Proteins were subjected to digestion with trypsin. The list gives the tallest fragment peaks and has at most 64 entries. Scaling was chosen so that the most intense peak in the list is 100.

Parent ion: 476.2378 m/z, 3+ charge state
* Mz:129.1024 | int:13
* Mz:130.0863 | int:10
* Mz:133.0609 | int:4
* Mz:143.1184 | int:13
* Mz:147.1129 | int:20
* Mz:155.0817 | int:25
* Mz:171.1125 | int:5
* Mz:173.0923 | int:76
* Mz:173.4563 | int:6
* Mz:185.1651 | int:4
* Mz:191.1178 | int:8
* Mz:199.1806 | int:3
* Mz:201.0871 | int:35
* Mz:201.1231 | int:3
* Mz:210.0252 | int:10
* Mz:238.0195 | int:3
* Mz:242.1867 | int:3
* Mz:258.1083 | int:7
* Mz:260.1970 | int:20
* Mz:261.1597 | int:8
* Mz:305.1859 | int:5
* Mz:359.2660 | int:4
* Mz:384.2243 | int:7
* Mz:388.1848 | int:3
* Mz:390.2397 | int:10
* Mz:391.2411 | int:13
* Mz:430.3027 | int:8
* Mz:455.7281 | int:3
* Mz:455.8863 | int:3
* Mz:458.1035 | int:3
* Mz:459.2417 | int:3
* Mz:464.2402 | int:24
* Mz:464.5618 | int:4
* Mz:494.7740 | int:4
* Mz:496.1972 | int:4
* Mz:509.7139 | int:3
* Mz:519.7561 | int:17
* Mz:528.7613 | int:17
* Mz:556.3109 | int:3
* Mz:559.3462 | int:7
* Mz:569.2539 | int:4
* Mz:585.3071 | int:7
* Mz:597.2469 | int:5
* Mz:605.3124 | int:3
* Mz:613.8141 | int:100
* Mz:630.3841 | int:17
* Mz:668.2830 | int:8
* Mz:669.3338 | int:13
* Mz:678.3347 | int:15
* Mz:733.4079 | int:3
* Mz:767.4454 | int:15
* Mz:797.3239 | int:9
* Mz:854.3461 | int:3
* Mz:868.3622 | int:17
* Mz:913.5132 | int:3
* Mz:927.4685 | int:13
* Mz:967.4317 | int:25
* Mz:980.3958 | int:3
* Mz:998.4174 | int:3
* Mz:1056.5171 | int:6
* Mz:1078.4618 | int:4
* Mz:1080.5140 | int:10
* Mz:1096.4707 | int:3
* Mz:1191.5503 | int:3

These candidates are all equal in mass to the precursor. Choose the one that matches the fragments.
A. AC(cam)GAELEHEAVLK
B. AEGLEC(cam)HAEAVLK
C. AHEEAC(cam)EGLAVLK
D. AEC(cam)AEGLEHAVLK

Answer: B, AEGLEC(cam)HAEAVLK. Matched b and y ions per candidate: 7 for A, 19 for B, 5 for C and 7 for D.

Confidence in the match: 0.99
Explained peaks: 129.1024 [y1-H2O+], 130.0863 [y1-NH3+], 143.1184 [GL-CO internal], 147.1129 [y1+], 171.1125 [GL internal], 173.0923 [a2+], 201.0871 [b2+], 242.1867 [y2-H2O+], 258.1083 [b3+], 260.1970 [y2+], 359.2660 [y3+], 384.2243 [y7++], 430.3027 [y4+], 455.7281 [y8-NH3++], 464.2402 [y8++], 519.7561 [y9-H2O++], 528.7613 [y9++], 559.3462 [y5+], 585.3071 [y10++], 613.8141 [y11++], 630.3841 [y6+], 669.3338 [y12-H2O++], 678.3347 [y12++], 767.4454 [y7+], 797.3239 [b7+], 868.3622 [b8+], 927.4685 [y8+], 1056.5171 [y9+]